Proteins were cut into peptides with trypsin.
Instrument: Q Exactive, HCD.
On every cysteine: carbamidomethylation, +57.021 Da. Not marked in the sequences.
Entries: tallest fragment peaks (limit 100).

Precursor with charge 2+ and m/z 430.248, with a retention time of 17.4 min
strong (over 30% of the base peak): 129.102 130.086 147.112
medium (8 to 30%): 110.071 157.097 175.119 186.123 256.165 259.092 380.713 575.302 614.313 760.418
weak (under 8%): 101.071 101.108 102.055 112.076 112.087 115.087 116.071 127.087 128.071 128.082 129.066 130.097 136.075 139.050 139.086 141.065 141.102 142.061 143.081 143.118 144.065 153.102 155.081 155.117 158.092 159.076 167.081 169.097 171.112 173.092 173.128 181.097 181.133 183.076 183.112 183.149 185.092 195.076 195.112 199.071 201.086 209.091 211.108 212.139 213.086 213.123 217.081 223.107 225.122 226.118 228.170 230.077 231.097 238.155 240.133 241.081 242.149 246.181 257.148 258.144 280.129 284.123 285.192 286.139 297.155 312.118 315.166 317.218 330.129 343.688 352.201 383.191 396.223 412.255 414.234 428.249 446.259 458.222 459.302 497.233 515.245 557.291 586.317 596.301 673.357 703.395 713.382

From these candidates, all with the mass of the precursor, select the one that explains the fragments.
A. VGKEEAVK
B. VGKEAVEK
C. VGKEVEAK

Option: A; peptide: VGKEEAVK.

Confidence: 0.99
Fragment assignments:
* 101.108 = imm. K
* 102.055 = imm. E
* 129.102 = a2
* 130.086 = y1-NH3
* 139.086 = b2-H2O
* 143.118 = int. AV-CO
* 147.112 = y1
* 157.097 = b2
* 171.112 = int. AV
* 173.092 = int. EA-CO
* 183.076 = int. EA-H2O
* 186.123 = int. GK
* 201.086 = int. EA
* 228.170 = y2-H2O
* 231.097 = int. EE-CO
* 240.133 = int. KE-H2O
* 241.081 = int. EE-H2O
* 246.181 = y2
* 258.144 = int. KE
* 259.092 = int. EE
* 285.192 = b3
* 297.155 = int. GKE-H2O
* 312.118 = int. EEA-H2O
* 315.166 = int. GKE
* 317.218 = y3
* 330.129 = int. EEA
* 343.688 = y6-NH3^2
* 352.201 = y6^2
* 380.713 = y7^2
* 396.223 = b4-H2O
* 414.234 = b4
* 428.249 = y4-H2O
* 446.259 = y4
* 458.222 = int. KEEA
* 557.291 = y5-H2O
* 575.302 = y5
* 586.317 = a6
* 596.301 = b6-H2O
* 614.313 = b6
* 703.395 = y6
* 713.382 = b7
* 760.418 = y7